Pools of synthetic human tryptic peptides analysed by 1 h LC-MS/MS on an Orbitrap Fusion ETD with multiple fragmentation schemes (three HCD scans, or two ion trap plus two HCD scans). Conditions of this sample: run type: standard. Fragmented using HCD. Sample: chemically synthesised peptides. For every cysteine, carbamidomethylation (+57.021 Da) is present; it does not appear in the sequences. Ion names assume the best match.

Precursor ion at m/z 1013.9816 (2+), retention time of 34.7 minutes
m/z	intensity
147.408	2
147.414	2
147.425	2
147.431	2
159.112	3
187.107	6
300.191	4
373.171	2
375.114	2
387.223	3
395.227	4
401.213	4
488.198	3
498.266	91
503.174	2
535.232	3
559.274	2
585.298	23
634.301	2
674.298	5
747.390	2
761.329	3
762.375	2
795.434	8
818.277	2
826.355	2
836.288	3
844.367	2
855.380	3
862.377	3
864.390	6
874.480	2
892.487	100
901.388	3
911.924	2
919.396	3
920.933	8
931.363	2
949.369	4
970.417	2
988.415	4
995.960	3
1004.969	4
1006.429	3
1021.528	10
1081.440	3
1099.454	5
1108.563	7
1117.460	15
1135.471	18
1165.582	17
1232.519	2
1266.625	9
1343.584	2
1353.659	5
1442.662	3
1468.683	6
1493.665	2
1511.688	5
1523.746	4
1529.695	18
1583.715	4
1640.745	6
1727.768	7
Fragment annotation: 892.487 -> y8, 498.266 -> y4, 585.298 -> y5, 1529.695 -> b16, 1135.471 -> b12, 1165.582 -> y11, 1117.460 -> b12-H2O, 1021.528 -> y9, 1266.625 -> y12, 795.434 -> y7, 920.933 -> y18++, 1727.768 -> y17, 1108.563 -> y10, 187.107 -> b2, 1468.683 -> y14, 864.390 -> y17++, 1640.745 -> y16, 1353.659 -> y13, 1511.688 -> b16-H2O, 674.298 -> b7, 401.213 -> y3, 1004.969 -> p-H2O++, 300.191 -> b3, 988.415 -> b11-H2O, 395.227 -> int. PPLS, 1583.715 -> y15, 1442.662 -> b15, 919.396 -> b10, 159.112 -> a2, 862.377 -> b9, 855.380 -> y17-H2O++, 387.223 -> b4, 761.329 -> b8, 901.388 -> b10-H2O, 1006.429 -> b11, 373.171 -> int. LSGD, 911.924 -> y18-H2O++, 1232.519 -> b13, 375.114 -> int. SGDD, 844.367 -> b9-H2O, 874.480 -> y8-H2O, 559.274 -> b6
Sequence: SVLSGDDSTGSEPPLSPPER
Confidence: confident
Modifications: none
Calculated monoisotopic mass: 2025.9491 Da
Intensity explained: 88%
Bond coverage: 15 of 19
Order not fixed by the main ion series: S1-V2, P14-L15, P18-R20